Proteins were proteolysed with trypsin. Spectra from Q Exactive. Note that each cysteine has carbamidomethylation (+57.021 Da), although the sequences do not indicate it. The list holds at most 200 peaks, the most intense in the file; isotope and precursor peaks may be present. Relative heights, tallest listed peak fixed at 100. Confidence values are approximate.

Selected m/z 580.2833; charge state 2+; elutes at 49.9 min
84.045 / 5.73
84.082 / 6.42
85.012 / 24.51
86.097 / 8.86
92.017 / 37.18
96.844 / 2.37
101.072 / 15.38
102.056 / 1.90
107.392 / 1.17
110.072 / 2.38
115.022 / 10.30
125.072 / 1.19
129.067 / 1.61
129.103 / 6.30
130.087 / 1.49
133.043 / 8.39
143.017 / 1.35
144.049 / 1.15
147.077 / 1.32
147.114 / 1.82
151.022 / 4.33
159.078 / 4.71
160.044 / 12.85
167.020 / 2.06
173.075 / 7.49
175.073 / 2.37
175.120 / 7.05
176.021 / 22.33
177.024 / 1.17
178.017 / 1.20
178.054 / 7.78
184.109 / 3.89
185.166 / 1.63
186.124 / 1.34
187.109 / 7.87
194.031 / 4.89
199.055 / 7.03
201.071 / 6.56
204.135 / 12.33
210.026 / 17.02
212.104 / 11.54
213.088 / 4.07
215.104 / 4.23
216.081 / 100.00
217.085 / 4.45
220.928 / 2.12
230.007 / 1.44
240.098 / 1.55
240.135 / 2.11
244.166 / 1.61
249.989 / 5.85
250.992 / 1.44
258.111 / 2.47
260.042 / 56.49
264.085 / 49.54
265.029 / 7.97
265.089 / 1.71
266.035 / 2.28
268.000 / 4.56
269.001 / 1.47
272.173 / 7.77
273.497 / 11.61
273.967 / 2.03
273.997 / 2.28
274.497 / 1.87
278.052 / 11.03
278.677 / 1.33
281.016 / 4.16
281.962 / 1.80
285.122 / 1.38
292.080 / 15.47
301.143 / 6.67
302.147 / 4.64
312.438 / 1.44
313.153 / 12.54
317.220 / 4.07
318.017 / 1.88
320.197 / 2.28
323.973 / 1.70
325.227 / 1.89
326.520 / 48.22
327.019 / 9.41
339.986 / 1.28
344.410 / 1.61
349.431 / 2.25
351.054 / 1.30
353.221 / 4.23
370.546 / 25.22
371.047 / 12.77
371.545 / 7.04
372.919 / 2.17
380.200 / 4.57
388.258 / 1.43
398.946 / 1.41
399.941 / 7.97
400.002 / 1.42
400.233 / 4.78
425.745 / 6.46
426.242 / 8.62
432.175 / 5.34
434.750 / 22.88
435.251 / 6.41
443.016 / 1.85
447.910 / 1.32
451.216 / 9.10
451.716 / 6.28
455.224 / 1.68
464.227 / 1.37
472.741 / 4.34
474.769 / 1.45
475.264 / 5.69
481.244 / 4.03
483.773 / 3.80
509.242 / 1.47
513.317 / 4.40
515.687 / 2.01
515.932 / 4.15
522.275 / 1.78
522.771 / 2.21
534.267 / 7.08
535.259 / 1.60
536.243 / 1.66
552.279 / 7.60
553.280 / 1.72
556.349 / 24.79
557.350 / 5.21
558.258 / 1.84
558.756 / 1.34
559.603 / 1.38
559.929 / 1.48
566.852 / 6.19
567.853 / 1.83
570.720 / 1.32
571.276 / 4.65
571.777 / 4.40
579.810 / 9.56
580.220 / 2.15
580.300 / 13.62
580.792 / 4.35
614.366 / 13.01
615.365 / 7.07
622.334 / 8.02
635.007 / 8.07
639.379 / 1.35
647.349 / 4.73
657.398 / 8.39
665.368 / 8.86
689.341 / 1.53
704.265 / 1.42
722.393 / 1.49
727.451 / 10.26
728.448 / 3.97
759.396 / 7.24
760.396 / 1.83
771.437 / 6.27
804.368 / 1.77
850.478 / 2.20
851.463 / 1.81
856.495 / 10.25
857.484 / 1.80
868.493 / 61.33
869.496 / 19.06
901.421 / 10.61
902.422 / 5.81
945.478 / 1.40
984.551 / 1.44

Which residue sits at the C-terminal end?
K = lysine.

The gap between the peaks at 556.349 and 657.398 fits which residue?
A residue mass of 101.048, that of threonine (T), matches the observed gap of 101.049.

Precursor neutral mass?
1158.552 Da, the result of (m/z minus 1.00728) times 2.

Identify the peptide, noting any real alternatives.
#1 CMPNTPAAIGK (secure)

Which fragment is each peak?
  84.08 Imm-K-NH3
  86.10 Imm-L/I
  129.10 y1-H2O
  130.09 y1-NH3
  133.04 a1
  147.11 y1
  186.12 y2-H2O
  187.11 y2-NH3
  204.14 y2
  240.14 int. PAA
  264.09 a2
  265.09 a2 isotope
  278.68 y6^2
  292.08 b2
  313.15 int. PNT
  317.22 y3
  320.20 y7-H2O^2
  353.22 int. PAAI
  388.26 y4
  425.75 y9-H2O^2
  434.75 y9^2
  435.25 y9^2 isotope
  481.24 int. PNTPA
  552.28 int. PNTPAA
  553.28 int. PNTPAA isotope
  556.35 y6
  557.35 y6 isotope
  571.28 precursor-H2O^2
  571.78 precursor-H2O^2 isotope
  639.38 y7-H2O
  657.40 y7
  771.44 y8
  850.48 y9-H2O
  851.46 y9-NH3
  868.49 y9
  869.50 y9 isotope

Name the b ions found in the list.
b2.